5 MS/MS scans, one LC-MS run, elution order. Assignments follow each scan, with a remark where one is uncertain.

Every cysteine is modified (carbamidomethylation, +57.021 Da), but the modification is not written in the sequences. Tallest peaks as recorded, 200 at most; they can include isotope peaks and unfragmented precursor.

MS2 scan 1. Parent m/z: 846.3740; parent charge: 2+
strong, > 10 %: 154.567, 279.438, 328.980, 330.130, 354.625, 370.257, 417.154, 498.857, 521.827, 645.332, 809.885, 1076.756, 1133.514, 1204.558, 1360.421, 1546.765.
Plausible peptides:
1. SAEEAAGNTTDAAAEQR (90%)
Mass error: -3.5 ppm
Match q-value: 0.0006
Observed mass: 1690.733 Da
Residues whose order the peaks leave open: S1-E4, G7-D11, A12-R17
Ions assigned: 330.130 int(AEE), 417.154 b4, 645.332 y6, 1133.514 y11, 1204.558 y12

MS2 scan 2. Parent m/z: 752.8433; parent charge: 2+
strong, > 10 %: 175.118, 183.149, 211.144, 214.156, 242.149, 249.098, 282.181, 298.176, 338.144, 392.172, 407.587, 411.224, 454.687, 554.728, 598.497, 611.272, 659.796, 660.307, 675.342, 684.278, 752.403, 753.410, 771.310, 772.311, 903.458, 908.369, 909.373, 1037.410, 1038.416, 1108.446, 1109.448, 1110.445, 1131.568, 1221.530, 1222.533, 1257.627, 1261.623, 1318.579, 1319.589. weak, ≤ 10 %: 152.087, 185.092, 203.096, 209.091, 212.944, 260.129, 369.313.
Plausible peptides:
1. VSPLAEHSYEGCR (99%)
Mass error: -3.7 ppm
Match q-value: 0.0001
Observed mass: 1503.672 Da
Residues whose order the peaks leave open: V1-S2, Y9-E10, G11-C12
Ions assigned: 175.118 y1, 183.149 int(PL-CO), 185.092 int(SP), 211.144 int(PL), 282.181 int(PLA), 298.176 int(SPL), 338.144 int(AEH), 392.172 y3, 411.224 int(PLAE), 454.687 y7^2, 554.728 y9^2, 611.272 y10^2, 659.796 y11^2, 684.278 y5, 771.310 y6, 772.311 y6+i, 908.369 y7, 909.373 y7+i, 1037.410 y8, 1038.416 y8+i, 1108.446 y9, 1109.448 y9+i, 1110.445 y9+2i, 1221.530 y10, 1222.533 y10+i, 1318.579 y11, 1319.589 y11+i

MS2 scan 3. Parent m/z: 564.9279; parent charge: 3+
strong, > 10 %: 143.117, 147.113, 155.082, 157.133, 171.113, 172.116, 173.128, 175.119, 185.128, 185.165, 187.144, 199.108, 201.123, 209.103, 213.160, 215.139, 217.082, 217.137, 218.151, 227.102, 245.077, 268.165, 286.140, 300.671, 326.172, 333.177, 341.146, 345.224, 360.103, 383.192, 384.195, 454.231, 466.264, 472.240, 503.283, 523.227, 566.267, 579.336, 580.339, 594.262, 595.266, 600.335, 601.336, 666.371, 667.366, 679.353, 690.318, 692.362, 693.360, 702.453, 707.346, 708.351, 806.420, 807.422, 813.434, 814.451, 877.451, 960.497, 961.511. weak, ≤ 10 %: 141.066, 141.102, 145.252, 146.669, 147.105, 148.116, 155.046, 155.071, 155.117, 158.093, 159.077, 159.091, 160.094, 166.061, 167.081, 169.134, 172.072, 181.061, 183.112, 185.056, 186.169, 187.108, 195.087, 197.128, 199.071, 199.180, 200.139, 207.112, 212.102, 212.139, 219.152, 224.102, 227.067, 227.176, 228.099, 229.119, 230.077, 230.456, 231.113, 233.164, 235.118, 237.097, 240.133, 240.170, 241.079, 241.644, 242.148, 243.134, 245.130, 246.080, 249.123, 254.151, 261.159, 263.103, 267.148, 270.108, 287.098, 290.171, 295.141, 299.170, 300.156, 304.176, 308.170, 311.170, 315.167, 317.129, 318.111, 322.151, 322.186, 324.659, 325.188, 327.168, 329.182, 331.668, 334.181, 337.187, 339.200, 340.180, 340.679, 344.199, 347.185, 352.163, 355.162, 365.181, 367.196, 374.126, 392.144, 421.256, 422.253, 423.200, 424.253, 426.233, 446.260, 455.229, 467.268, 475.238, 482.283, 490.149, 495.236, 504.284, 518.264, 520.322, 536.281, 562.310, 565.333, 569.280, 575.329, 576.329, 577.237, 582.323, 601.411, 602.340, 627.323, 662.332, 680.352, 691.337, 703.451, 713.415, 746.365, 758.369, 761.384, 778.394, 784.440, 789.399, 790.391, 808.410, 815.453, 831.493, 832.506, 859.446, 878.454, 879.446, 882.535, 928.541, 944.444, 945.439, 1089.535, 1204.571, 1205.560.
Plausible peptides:
1. MLDEDEFFSPHGIR (99%)
Mass error: +0.3 ppm
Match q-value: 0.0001
Observed mass: 1691.762 Da
Residues whose order the peaks leave open: M1-L2, D3-E4, G12-I13
Ions assigned: 158.093 y1-NH3, 175.119 y1, 217.137 a2, 241.644 y4^2, 245.130 b2, 290.171 y5^2, 345.224 y3, 472.240 y8-NH3^2, 482.283 y4, 562.310 y5-NH3, 579.336 y5, 580.339 y5+i, 666.371 y6, 813.434 y7, 960.497 y8, 1089.535 y9, 1204.571 y10
Probable co-eluting peptide: GNDVHALVATLPGIDAK, charge 3, m/z 564.31; its peaks: 147.113 y1, 172.072 b2, 218.151 y2, 287.098 b3, 333.177 y3, 446.260 y4, 503.283 y5, 523.227 b5, 594.262 b6, 600.335 y6, 707.346 b7, 713.415 y7, 877.451 b9

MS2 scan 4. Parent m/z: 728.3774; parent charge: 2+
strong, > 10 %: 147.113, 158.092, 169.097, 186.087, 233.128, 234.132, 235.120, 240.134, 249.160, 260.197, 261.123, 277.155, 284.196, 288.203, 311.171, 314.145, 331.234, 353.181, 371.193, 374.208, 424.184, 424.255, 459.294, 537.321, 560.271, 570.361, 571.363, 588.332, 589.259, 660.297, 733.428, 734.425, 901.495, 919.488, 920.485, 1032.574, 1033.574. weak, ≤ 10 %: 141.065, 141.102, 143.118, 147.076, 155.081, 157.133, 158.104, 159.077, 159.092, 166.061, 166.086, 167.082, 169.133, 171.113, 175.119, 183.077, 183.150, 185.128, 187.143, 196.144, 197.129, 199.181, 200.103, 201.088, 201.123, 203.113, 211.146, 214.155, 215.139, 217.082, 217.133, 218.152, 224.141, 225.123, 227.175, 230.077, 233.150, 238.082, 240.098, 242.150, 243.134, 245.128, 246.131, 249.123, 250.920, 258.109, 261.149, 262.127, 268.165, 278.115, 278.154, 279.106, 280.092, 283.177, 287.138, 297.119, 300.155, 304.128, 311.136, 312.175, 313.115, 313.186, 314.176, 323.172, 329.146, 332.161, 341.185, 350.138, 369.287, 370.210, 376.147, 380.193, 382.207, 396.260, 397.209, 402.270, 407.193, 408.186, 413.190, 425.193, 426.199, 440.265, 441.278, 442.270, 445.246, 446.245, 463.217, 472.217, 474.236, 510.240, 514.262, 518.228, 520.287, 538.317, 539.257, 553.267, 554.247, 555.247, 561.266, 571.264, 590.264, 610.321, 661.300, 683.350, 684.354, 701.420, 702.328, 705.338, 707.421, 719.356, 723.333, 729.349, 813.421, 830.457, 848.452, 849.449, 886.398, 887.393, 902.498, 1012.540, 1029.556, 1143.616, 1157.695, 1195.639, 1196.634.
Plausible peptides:
1. YPYLADYPAAAIK (99%)
Mass error: -3.0 ppm
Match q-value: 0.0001
Observed mass: 1454.740 Da
Residues whose order the peaks leave open: Y1-P2, P8-A9
Ions assigned: 147.113 y1, 233.128 a2, 234.132 a2+i, 240.134 int(PAA), 260.197 y2, 261.123 b2, 262.127 b2+i, 300.155 int(LAD), 311.171 int(PAAA), 312.175 int(PAAA)+i, 331.234 y3, 332.161 int(YPA), 350.138 int(ADY), 374.208 int(PYL), 402.270 y4, 424.184 b3, 424.255 int(PAAAI), 445.246 int(PYLA), 463.217 int(YLAD), 560.271 int(PYLAD), 570.361 y6, 571.363 y6+i, 723.333 b6, 733.428 y7, 734.425 y7+i, 848.452 y8, 849.449 y8+i, 886.398 b7, 919.488 y9, 920.485 y9+i, 1032.574 y10, 1033.574 y10+i, 1195.639 y11, 1196.634 y11+i

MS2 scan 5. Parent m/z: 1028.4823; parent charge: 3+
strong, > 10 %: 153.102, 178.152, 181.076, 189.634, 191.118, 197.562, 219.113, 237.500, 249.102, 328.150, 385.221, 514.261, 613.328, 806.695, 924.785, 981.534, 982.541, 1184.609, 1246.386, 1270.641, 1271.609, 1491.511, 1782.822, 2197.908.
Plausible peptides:
1. AFMTDDGLPMPTEFFLSSDPSAIVEHTK (60%)
2. other (40%)
Observed mass: 3082.425 Da
Ions assigned: 191.118 a2, 219.113 b2, 328.150 int(PTE), 385.221 y3, 514.261 y4, 613.328 y5, 981.534 y9, 982.541 y9+i, 1270.641 y12

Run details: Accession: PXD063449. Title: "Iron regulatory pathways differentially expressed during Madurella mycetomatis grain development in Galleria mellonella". Source species: Madurella mycetomatis. Mycelia grown 7 days in iron-deplete medium, ground in liquid nitrogen, SDS lysis, FASP tryptic digest; 250 ng peptides on Dionex RSLCnano with Q Exactive, 2 h 13 min gradient, Top15 DDA; Proteome Discoverer search. Conditions of this sample: strain: MM55; material: mycelia; treatment: iron limitation; time: 7 days; medium: iron-deplete yeast nitrogen base with glucose and glutamine, pH 6.5; extract: SDS lysate, FASP tryptic digest. Proteins were subjected to digestion with trypsin. Setup: Q Exactive, HCD.